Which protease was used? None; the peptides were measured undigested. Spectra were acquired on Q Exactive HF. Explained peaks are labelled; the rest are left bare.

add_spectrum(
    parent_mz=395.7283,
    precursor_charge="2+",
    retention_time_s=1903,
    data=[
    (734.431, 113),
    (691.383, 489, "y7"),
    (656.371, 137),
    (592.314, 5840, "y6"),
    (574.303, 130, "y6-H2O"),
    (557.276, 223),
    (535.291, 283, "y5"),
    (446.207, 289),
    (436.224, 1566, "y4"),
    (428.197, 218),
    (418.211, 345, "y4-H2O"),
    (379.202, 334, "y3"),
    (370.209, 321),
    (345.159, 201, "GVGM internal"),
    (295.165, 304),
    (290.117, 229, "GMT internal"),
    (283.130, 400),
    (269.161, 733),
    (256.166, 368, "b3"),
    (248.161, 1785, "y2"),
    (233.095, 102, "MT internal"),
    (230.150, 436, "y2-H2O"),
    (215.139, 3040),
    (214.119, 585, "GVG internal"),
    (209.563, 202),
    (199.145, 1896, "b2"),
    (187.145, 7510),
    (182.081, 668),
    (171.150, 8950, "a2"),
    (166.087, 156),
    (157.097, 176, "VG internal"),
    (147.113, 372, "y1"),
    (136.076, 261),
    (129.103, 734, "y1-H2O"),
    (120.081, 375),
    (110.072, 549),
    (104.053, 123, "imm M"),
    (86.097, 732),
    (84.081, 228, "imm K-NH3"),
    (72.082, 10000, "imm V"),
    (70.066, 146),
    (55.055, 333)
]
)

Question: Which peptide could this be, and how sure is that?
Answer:
#1 VVGVGMTK: 99%

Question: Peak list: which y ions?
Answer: y1, y2, y3, y4, y5, y6 and y7.

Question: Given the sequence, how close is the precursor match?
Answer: Against the calculated m/z of 395.7282, the error is +0.2 ppm.

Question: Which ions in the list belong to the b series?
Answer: b2 and b3.

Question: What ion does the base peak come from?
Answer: The peak at m/z 72.082 belongs to imm V, i.e. the immonium ion of valine.